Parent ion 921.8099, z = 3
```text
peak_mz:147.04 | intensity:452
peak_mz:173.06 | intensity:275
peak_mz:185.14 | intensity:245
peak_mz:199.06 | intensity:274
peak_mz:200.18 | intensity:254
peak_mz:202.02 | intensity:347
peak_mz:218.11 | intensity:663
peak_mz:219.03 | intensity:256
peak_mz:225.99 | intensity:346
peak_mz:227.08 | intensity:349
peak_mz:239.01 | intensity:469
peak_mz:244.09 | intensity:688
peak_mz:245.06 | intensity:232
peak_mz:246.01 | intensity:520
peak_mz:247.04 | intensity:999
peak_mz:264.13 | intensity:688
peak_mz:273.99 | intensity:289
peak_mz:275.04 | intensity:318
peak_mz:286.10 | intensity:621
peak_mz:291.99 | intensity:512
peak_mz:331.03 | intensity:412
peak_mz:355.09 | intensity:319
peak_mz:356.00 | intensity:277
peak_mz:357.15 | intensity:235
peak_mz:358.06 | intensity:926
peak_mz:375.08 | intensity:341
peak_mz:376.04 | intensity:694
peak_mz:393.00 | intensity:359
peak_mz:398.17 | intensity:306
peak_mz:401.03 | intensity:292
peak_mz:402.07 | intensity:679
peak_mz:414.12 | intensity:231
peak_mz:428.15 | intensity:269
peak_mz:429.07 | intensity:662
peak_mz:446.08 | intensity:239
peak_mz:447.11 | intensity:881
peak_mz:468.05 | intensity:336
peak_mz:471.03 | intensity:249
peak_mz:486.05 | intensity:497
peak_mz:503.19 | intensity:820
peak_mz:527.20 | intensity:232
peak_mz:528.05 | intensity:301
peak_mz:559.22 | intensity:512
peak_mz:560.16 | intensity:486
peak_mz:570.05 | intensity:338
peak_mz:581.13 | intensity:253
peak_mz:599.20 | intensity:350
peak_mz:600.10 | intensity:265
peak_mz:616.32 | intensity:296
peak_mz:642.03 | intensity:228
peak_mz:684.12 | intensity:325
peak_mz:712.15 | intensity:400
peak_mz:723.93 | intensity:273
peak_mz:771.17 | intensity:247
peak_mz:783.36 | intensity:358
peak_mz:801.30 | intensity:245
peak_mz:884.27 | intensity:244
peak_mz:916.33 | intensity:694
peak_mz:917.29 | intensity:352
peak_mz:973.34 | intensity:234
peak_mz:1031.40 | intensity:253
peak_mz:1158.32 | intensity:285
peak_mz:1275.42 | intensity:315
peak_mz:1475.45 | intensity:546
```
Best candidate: QYTALLEDKILAEDEDGNEITALAK, probability 99%
Modifications: none | Precursor error: +7.8 ppm | Matched intensity: 29% | Backbone bonds with an ion: 14 of 24 | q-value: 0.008 | Source protein: Putative major head protein (ORF122, F1D1E5) | Position in protein: 133-157 | Precursor neutral mass: 2762.408 Da | Peptide ends: one end was not made by the enzyme | Order not fixed by the main ion series: Q1-Y2, A4-E7, D8-L11, A12-E13, G17-E19
Peak assignments: y1 = 147.04; y2 = 218.11; b2-H2O = 273.99; b2 = 291.99; y3 = 331.03; b3 = 393.00; y4 = 402.07; b4-H2O = 446.08; y5 = 503.19; y11(2+) = 581.13; y6 = 616.32; b7-H2O = 801.30; y9 = 916.33; y9 isotope = 917.29; y18(2+) = 973.34; y10 = 1031.40; y12 = 1275.42; y14 = 1475.45

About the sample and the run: Organisms in this study: Vibrio cholerae O1 biovar El Tor str. N16961 and Vibrio phage ICP1_2006_E. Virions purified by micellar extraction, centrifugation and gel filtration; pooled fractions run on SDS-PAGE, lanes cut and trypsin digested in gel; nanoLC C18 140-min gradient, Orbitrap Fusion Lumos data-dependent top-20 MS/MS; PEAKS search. Recorded for this sample: strain: ICP1_2006_Dha_E deltaCRISPR deltacas2-3; material: purified ICP1 virions; genotype: PLE-negative host; treatment: infection with ICP1_2006_Dha_E deltaCRISPR deltacas2-3 at MOI 2.5. Proteolysis: trypsin. Tandem mass spectra were obtained on Orbitrap Fusion Lumos by means of HCD fragmentation. Fragment masses are of low resolution, good to about 0.5 m/z.